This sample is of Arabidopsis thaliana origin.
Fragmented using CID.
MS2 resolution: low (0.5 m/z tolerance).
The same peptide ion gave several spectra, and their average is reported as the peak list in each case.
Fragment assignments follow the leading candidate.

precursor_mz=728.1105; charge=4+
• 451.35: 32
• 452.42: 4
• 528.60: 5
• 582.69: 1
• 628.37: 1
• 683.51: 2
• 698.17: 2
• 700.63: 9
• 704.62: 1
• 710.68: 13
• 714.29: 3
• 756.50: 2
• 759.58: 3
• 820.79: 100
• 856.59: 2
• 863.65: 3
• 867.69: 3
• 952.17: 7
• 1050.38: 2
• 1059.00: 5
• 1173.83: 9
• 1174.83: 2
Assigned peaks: 451.35 = y_1, 1173.83 = b_17²⁺, 952.17 = b_13²⁺, 1059.00 = b_15²⁺, 714.29 = b_3
Interpretation: (itraq8)-FDFSWGDADYHQETLDNLK(itraq8) (90%)
PTMs: an iTRAQ 8-plex tag on the N-terminus and an iTRAQ 8-plex tag on K19